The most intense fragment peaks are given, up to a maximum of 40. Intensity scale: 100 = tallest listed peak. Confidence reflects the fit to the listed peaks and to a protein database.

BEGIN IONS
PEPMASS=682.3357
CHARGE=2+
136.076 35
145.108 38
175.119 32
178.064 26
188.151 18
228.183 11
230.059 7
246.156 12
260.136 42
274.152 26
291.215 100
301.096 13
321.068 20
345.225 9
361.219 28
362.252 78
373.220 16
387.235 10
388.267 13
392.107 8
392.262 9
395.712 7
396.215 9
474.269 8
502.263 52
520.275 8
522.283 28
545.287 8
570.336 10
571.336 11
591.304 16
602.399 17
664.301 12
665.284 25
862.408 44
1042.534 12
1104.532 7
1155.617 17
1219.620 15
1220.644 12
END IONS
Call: [+144.1021]-DLEPGTMDSVR
P(correct): 99%
Formula: C53[13C]3H94N15[15N]O21S | Theoretical neutral mass: 1362.6571 Da | Error: -0.2 ppm | Intensity explained: 32% | Backbone bonds with an ion: 5 of 10 | Precursor neutral mass: 1362.657 Da | Termini: one end was not made by the enzyme | Stretches of unproven order: P4-D8, S9-V10
Ions assigned:
  145.11 intact tag
  175.12 y1+
  260.14 b1+
  345.23 a2+
  361.22 y3+
  373.22 b2+
  474.27 a3+
  502.26 b3+
  862.41 y8+
  1104.53 y10+

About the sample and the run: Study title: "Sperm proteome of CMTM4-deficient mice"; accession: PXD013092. The sample material stems from Mus musculus. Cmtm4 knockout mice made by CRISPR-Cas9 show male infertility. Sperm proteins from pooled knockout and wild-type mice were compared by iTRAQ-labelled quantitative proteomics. Conditions of this sample: material: sperm; itraq mix: Cmtm4 knockout and wild type. The sample was digested using trypsin. The instrument used was Q Exactive.